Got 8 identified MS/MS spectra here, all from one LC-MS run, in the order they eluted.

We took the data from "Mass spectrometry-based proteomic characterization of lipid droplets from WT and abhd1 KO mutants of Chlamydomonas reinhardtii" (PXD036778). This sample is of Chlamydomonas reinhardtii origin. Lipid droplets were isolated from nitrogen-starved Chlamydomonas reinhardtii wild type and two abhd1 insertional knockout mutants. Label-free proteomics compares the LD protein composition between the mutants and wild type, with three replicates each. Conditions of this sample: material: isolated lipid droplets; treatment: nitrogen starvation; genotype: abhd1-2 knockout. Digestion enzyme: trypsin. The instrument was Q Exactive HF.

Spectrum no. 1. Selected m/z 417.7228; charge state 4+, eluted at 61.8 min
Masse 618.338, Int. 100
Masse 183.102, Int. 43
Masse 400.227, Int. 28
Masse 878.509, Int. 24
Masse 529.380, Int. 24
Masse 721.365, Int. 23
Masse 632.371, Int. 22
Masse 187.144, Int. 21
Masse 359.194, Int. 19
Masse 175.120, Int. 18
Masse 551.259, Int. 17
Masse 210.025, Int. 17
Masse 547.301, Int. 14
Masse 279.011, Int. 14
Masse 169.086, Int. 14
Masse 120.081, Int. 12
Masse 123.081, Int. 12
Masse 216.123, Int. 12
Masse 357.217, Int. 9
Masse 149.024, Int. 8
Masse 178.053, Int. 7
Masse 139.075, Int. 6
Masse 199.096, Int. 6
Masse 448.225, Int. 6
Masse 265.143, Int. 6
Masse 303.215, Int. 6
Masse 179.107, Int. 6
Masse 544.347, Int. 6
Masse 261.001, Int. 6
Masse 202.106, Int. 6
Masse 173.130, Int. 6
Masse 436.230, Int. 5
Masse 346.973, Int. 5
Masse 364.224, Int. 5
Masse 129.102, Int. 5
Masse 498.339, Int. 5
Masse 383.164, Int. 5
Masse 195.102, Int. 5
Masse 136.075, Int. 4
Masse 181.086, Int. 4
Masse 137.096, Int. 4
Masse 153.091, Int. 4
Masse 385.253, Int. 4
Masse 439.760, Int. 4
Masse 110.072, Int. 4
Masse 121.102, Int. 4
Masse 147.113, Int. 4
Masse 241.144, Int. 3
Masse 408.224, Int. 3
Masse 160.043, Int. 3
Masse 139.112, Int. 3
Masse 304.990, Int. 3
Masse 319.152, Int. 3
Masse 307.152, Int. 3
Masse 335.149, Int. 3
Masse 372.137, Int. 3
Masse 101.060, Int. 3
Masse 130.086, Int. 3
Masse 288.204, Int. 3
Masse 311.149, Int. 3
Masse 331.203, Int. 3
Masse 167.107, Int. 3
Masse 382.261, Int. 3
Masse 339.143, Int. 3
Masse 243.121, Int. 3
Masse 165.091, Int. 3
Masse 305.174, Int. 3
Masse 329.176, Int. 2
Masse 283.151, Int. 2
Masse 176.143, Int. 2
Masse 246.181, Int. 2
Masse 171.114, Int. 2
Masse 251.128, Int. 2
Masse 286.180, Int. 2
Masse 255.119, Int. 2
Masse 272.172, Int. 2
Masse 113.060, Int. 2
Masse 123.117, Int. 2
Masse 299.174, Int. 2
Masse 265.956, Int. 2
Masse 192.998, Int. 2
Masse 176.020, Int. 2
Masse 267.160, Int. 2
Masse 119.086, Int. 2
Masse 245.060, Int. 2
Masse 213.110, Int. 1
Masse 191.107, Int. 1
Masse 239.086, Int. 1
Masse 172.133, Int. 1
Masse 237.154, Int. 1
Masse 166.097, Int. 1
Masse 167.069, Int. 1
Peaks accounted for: y1 = 175.120, y2 = 303.215, y4 = 529.380, y7 = 878.509, y7++ = 439.760, y8+++ = 331.203, b3 = 372.137, b6++ = 339.143, H immonium = 110.072, F immonium = 120.081
Putative IDs:
1. M[+15.9949]SHHPALDSFLLKR (high)
Calculated mass: 1666.8613 Da
Precursor mass error: +0.4 ppm
Cleavages seen: 6 of 13

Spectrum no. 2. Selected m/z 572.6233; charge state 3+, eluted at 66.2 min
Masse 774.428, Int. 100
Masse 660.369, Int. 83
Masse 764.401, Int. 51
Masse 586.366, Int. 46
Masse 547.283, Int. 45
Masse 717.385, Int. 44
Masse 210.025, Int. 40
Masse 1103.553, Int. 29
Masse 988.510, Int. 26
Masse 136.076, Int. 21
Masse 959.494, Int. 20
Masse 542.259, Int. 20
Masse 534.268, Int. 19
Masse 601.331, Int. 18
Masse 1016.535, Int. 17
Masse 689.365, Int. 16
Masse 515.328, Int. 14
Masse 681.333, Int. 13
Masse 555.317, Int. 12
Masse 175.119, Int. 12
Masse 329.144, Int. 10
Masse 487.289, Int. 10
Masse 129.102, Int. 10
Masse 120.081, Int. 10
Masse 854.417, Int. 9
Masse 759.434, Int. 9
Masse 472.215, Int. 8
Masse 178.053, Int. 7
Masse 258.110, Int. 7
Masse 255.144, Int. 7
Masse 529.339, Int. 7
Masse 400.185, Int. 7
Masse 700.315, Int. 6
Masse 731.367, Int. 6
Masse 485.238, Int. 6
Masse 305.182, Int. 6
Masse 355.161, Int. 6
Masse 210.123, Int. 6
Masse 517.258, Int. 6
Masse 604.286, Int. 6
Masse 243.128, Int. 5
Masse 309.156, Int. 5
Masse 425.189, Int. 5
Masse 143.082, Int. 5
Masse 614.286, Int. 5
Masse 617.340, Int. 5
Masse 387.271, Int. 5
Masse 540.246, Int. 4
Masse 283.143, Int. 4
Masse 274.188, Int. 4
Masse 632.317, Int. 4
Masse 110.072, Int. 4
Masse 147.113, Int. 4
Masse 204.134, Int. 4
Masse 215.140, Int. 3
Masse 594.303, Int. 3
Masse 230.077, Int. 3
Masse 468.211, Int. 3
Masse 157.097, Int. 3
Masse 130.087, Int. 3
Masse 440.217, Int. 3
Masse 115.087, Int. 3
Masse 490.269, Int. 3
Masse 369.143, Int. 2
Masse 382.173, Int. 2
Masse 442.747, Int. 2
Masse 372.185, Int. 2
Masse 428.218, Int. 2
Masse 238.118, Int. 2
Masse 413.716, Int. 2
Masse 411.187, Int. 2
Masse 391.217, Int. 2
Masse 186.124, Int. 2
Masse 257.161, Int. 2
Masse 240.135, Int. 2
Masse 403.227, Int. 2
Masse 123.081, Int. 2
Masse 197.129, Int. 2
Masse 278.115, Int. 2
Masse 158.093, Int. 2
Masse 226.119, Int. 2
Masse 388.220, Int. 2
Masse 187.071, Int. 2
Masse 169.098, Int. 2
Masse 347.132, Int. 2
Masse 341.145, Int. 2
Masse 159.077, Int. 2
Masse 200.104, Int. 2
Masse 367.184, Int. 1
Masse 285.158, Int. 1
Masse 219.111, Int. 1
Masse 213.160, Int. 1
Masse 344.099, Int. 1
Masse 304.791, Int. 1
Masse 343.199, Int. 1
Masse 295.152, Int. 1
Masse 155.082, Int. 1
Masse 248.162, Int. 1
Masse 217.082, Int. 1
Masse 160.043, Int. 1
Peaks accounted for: y1 = 175.119, y2 = 274.188, y3 = 387.271, y4 = 515.328, y5 = 586.366, y7 = 774.428, y9 = 959.494, y10 = 1016.535, y11 = 1103.553, b2 = 143.082, b4 = 329.144, b5 = 400.185, b7 = 542.259, b9 = 700.315, y1-NH3 = 158.093, y2-NH3 = 257.161, b5-H2O = 382.173, a2 = 115.087, a3 = 186.124, a5 = 372.185, internal AAD = 258.110, internal AAAA = 285.158
Putative IDs:
1. AAADAAAASGGQGMAQLVR (very high)
Calculated mass: 1714.8421 Da
Precursor mass error: +3.5 ppm
Cleavages seen: 13 of 18
Species: Chlamydomonas reinhardtii

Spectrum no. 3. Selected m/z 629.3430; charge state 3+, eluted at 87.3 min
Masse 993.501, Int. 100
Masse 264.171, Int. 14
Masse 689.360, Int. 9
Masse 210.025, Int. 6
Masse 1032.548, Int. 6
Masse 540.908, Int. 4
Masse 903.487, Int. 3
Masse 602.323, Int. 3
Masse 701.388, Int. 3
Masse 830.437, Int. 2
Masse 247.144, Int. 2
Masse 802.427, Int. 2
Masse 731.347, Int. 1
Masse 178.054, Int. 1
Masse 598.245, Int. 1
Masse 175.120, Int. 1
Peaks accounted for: y1 = 175.120, y5 = 602.323, y6 = 689.360, y7 = 802.427, y8 = 903.487, y9 = 1032.548
Putative IDs:
1. LAAELLDKETLSGEQIR (high)
Calculated mass: 1885.0157 Da
Precursor mass error: -4.5 ppm
Cleavages seen: 6 of 16
Species: Chlamydomonas reinhardtii

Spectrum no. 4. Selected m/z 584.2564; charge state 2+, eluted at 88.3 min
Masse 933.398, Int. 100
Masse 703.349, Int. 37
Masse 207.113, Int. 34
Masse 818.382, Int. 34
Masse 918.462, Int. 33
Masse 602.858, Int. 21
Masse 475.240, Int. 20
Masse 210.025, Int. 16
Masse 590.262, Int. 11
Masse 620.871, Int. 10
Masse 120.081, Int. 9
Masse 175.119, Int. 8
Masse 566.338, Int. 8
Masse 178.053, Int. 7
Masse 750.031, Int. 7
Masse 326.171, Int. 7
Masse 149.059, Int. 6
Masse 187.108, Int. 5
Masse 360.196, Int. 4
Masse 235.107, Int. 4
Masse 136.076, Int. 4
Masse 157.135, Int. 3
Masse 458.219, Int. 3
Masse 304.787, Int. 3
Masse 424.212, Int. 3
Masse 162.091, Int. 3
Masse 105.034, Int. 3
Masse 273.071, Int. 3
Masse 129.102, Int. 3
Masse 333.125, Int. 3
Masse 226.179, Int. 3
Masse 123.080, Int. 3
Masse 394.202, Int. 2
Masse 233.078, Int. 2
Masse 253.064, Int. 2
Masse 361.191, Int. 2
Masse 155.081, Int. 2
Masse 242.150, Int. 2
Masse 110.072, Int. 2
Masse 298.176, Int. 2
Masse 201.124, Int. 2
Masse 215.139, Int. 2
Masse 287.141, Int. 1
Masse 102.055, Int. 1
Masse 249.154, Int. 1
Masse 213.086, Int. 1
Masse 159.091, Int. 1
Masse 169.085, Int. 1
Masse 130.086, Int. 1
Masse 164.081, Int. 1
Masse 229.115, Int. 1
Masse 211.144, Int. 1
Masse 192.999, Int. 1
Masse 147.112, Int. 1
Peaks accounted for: y1 = 175.119, y2 = 361.191, y3 = 475.240, y4 = 590.262, y5 = 703.349, y6 = 818.382, y7 = 933.398, b2 = 235.107, y3-NH3 = 458.219, a2 = 207.113, internal DL-CO = 201.124, internal DL = 229.115, F immonium = 120.081, W immonium = 159.091
Putative IDs:
1. SFDDLDNWR (very high)
Calculated mass: 1166.4993 Da
Precursor mass error: -0.9 ppm
Cleavages seen: 7 of 8
Species: Chlamydomonas reinhardtii

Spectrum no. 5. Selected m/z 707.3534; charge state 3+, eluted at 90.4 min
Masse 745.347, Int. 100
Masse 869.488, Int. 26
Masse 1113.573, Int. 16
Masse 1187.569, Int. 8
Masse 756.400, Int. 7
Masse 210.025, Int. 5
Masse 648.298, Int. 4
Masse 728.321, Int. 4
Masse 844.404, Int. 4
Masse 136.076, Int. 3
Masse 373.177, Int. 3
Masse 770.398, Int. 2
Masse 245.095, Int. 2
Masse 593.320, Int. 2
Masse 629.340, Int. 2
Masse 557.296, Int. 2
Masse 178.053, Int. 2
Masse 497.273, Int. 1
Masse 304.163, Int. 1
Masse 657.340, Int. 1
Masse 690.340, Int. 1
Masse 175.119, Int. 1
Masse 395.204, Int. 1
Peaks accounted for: y1 = 175.119, y2 = 304.163, y5 = 648.298, y6 = 745.347, y6++ = 373.177, y7 = 844.404, b6 = 657.340, b7 = 756.400, b8 = 869.488, b10 = 1113.573, b10++ = 557.296, y6-NH3 = 728.321, y10-CH4SO = 1187.569, a6 = 629.340, internal PM[+15.9949] = 245.095, Y immonium = 136.076
Putative IDs:
1. YGVTVHVLPM[+15.9949]YVPSQEER (very high)
Calculated mass: 2119.0408 Da
Precursor mass error: -1.2 ppm
Cleavages seen: 9 of 17
Species: Chlamydomonas reinhardtii

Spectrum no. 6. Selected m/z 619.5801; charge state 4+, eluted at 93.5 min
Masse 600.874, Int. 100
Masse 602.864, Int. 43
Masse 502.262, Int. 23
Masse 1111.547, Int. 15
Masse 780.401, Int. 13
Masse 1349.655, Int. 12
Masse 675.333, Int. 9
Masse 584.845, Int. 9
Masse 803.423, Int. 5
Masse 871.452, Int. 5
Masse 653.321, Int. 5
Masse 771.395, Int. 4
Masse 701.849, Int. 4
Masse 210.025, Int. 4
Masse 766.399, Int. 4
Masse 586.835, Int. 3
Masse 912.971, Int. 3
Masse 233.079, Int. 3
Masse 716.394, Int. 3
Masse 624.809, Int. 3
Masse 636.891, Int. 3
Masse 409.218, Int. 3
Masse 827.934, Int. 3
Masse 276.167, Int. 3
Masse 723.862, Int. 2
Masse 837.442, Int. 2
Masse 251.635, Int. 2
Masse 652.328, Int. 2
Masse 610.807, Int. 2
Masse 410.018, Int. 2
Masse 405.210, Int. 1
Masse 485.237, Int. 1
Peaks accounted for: y2 = 276.167, y3 = 405.210, y4 = 502.262, y4++ = 251.635, y6 = 716.394, y7 = 803.423, b10 = 1111.547, b11++ = 624.809, b12 = 1349.655, b12++ = 675.333, b13++ = 723.862, b14++ = 780.401, y4-NH3 = 485.237, b14-H2O++ = 771.395, b15-H2O++ = 827.934, b16-H2O++ = 871.452
Putative IDs:
1. FSNPRPSPIDHTPLLSTLPETR (high)
Calculated mass: 2474.2918 Da
Precursor mass error: -0.2 ppm
Cleavages seen: 10 of 21
Species: Chlamydomonas reinhardtii

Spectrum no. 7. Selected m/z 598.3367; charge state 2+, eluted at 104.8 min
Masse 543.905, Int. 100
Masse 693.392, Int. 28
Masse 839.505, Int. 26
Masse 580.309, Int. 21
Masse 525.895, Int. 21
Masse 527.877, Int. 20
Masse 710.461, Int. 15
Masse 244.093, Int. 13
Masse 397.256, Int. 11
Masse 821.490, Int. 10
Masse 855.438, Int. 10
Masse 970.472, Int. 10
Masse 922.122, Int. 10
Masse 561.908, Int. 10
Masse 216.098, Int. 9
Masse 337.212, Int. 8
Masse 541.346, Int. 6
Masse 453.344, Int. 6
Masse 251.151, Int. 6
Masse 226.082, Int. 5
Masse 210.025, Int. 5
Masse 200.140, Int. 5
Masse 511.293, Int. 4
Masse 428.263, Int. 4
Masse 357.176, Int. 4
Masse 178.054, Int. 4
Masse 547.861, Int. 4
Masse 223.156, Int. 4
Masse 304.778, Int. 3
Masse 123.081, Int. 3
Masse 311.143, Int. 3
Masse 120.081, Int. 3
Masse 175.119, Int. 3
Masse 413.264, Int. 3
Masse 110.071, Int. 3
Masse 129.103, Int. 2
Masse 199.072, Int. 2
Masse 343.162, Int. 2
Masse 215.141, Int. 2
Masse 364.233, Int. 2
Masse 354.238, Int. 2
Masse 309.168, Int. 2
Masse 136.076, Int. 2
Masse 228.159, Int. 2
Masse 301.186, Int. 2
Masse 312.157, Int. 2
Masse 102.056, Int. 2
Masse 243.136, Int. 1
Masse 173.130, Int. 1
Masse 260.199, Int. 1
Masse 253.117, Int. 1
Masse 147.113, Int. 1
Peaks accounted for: y1 = 147.113, y2 = 260.199, y3 = 397.256, y6 = 710.461, y7 = 839.505, b2 = 244.093, b3 = 357.176, y1-H2O = 129.103, y7-H2O = 821.490, b2-H2O = 226.082, a2 = 216.098, internal LLH = 364.233, E immonium = 102.056, H immonium = 110.071
Putative IDs:
1. NEIESLLHIK (very high)
Calculated mass: 1194.6608 Da
Precursor mass error: -1.7 ppm
Cleavages seen: 6 of 9
Species: Chlamydomonas reinhardtii

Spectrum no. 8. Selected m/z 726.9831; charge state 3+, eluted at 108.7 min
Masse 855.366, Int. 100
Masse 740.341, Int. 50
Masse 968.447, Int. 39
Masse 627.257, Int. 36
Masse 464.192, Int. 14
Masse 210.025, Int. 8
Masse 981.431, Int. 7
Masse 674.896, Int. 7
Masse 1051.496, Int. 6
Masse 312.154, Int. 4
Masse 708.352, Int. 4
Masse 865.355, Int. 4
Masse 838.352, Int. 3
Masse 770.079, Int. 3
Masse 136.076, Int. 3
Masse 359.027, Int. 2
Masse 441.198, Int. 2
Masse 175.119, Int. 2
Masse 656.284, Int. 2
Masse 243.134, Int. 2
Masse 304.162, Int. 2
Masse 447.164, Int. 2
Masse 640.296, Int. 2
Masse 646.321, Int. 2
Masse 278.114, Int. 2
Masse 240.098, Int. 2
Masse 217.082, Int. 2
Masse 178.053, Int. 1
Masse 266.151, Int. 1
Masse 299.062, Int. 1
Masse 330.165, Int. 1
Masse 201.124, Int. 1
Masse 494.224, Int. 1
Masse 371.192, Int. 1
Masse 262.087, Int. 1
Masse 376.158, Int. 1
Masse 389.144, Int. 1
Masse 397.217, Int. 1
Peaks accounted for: y1 = 175.119, y2 = 304.162, y3 = 464.192, y4 = 627.257, y5 = 740.341, y6 = 855.366, y7 = 968.447, b2 = 217.082, b3 = 330.165, y3-NH3 = 447.164, b3-H2O = 312.154, b4-H2O = 441.198, b6-H2O = 640.296, internal SL = 201.124, internal LE = 243.134, internal NM[+15.9949] = 262.087, internal YN = 278.114, internal LEQ = 371.192, Y immonium = 136.076
Putative IDs:
1. ESLEQAEYNM[+15.9949]LDLYC[+57.0215]ER (very high)
Calculated mass: 2177.9245 Da
Precursor mass error: +1.3 ppm
Cleavages seen: 9 of 16
Species: Chlamydomonas reinhardtii